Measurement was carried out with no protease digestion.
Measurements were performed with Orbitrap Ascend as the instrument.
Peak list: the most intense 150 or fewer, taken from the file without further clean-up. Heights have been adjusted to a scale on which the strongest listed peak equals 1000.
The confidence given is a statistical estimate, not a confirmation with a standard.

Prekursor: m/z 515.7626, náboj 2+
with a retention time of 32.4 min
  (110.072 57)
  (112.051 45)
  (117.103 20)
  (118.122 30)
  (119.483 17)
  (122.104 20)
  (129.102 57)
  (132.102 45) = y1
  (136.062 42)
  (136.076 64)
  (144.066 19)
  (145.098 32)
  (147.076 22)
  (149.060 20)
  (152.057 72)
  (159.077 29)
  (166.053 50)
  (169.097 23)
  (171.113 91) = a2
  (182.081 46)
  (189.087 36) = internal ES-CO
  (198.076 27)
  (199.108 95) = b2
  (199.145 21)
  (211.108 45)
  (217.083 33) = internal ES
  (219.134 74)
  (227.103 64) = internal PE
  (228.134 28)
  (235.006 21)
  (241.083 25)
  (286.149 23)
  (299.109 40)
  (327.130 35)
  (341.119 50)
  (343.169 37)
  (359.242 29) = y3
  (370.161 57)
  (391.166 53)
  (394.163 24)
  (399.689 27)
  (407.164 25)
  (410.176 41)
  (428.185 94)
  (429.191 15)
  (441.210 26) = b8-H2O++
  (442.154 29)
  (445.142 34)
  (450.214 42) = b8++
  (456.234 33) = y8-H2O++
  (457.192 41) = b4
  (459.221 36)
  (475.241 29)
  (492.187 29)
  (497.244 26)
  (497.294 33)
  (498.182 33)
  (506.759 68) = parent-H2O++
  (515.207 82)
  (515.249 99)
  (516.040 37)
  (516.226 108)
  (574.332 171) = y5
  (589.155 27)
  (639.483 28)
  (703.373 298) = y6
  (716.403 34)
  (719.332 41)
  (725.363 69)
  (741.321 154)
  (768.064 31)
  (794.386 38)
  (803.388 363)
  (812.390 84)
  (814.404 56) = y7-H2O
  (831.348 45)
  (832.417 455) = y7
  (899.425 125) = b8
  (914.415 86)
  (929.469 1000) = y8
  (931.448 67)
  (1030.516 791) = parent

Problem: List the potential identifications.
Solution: TPEESQARL (0.99)

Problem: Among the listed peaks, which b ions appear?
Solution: b2, b4 and b8.

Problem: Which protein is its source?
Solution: Reticulocalbin-3 (RCN3, Q96D15), residues 72 to 80.

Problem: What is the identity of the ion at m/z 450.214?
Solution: At m/z 450.214 the ion is b8++, which denotes the first 8 residues (TPEESQAR), charge 2+.

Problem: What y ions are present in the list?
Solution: y1, y3, y5, y6, y7 and y8.